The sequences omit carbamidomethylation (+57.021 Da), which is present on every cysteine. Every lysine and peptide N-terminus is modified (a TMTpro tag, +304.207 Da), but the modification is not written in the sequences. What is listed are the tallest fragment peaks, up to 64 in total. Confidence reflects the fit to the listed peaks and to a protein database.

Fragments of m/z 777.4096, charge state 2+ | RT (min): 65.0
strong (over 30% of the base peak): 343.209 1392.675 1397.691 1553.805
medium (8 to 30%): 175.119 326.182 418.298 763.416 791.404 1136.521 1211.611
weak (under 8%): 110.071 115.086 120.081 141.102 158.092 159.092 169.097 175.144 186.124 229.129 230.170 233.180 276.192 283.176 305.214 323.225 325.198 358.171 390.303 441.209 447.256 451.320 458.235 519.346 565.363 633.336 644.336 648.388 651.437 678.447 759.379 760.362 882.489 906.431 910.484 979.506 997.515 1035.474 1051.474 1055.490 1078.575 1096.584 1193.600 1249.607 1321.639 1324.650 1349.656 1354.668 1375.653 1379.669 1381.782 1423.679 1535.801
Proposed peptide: ITEDFSVDPAR (99%)
PTMs: only the fixed ones
Bonds covered: 9 of 10
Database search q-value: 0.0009
Species: Rattus norvegicus
Precursor neutral mass: 1552.805 Da
Order taken from the database: P9-A10
Matched peaks: 175.119 y1, 343.209 y3, 458.235 y4, 644.336 y6, 791.404 y7, 906.431 y8, 1035.474 y9, 1136.521 y10, 418.298 b1, 519.346 b2, 648.388 b3, 763.416 b4, 910.484 b5, 997.515 b6, 1096.584 b7, 1211.611 b8, 158.092 y1-NH3, 229.129 y2-NH3, 325.198 y3-H2O, 326.182 y3-NH3, 441.209 y4-NH3, 979.506 b6-H2O, 1078.575 b7-H2O, 1193.600 b8-H2O, 390.303 a1, 882.489 a5, 1553.805 parent, 141.102 internal PA-CO, 169.097 internal PA, 120.081 imm. F, 305.214 tag ion

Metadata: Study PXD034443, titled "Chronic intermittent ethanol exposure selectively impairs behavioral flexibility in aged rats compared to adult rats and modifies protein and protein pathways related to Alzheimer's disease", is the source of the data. Sampled organism(s): Rattus norvegicus. The sample: material: hippocampus; time: young adult (8 weeks old at start); tmt mix: ethanol gavage and water gavage rats; fraction: 17. The protease here was trypsin. The instrument was Q Exactive HF.